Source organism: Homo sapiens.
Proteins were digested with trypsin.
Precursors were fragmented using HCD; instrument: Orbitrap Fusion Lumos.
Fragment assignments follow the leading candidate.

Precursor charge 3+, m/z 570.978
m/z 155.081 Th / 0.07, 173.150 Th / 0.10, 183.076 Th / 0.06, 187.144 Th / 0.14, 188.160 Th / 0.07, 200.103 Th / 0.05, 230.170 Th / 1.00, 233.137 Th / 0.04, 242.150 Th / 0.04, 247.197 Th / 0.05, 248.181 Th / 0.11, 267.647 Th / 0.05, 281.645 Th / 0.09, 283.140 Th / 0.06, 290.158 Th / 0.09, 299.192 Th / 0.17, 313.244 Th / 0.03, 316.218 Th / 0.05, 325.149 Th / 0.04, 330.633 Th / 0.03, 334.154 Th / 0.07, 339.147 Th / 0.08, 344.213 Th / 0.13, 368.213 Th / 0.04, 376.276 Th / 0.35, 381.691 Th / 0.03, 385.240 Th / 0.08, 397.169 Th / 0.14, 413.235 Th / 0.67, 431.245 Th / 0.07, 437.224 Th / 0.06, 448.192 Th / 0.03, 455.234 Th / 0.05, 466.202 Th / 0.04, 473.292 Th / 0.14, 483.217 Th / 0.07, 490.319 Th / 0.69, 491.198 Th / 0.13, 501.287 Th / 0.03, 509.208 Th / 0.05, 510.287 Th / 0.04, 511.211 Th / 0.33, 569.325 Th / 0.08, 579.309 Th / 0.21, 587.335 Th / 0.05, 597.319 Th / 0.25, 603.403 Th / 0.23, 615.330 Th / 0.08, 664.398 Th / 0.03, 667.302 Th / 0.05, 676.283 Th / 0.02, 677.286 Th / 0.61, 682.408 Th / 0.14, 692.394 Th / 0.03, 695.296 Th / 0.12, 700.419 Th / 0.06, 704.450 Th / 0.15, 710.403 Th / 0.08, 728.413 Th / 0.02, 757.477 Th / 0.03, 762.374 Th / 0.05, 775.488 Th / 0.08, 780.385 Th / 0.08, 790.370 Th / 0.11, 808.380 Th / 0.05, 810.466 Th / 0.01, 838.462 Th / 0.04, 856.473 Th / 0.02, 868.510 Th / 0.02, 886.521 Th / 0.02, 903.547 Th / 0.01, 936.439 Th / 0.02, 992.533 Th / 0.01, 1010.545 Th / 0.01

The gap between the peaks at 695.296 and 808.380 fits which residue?
The gap amounts to 113.084; the matching residue is leucine or isoleucine (L/I) at residue mass 113.084.

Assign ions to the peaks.
y1 +K[+229.1629] 376.276; y2 +N 490.319; y3 +L 603.403; y4 +T 704.450; y5 +A 775.488; y6 +Q 903.547; b1 +[+229.1629]-S[+79.9663] 397.169; b2 +N 511.211; b4 +PS 695.296; b5 +I 808.380; b6 +Q 936.439; y2-NH3 473.292; y4-NH3²⁺ 344.213; y5-H2O 757.477; y6-NH3 886.521; b2-H3PO4 413.235; b3-H3PO4 510.287; b4-H3PO4 597.319; b4-H2O 677.286; b5-H3PO4 710.403; b5-H2O 790.370; b6-H3PO4 838.462; b8-H3PO4 1010.545; a2 483.217; a4 667.302; a5 780.385; int(QA) 200.103; int(IQ) 242.150; whole tag 230.170

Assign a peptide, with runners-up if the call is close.
[+229.1629]-S[+79.9663]NPSIQATLNK[+229.1629]
Match confidence: 99%

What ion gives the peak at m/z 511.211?
The ion at m/z 511.211 is b2, corresponding to the first 2 residues (SN), charge 1+.